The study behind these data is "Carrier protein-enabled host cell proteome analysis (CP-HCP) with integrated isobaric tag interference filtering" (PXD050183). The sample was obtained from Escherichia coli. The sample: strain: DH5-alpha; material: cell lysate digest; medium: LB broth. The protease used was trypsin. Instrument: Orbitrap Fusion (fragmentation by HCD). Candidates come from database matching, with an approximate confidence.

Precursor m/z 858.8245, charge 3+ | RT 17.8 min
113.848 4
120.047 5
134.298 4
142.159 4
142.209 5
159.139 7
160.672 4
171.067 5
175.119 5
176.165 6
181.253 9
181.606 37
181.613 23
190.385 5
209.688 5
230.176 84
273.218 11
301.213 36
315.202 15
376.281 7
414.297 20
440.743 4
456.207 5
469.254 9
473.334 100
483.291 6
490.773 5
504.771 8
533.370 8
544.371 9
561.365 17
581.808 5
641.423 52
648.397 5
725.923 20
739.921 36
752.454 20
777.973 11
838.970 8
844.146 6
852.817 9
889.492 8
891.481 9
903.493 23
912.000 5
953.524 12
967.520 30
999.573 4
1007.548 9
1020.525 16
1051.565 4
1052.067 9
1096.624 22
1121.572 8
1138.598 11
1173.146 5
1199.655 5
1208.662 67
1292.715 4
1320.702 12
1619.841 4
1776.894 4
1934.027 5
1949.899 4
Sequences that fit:
* (+229.16)-ALFSGGEETK(+229.16)PTEQPAPK(+229.16)	99%
Formula: C107[13C]12H191N24[15N]3O35
Bond coverage: 15 of 17
From protein: Ribonuclease E (rne, P21513)
Species: Escherichia coli
Stretches of unproven order: G5-E7
Labelled peaks:
| m/z | ion |
|---|---|
| 473.334 | y2 |
| 641.423 | y4 |
| 739.921 | b10^2 |
| 301.213 | b1 |
| 967.520 | b14^2 |
| 903.493 | b13^2 |
| 1096.624 | y8 |
| 414.297 | b2 |
| 752.454 | y5-NH3 |
| 561.365 | b3 |
| 1020.525 | b8 |
| 777.973 | y10^2 |
| 273.218 | a1 |
| 852.817 | p-H2O^3 |
| 1052.067 | b16^2 iso1 |
| 544.371 | y3 |
| 891.481 | b7 |
| 1007.548 | y15^2 |
| 1121.572 | b9 |
| 838.970 | b12^2 |
| 533.370 | a3 |
| 376.281 | y1 |
| 1934.027 | b14 |
| 648.397 | b4 |
| 1051.565 | b16^2 |
| 999.573 | y7 |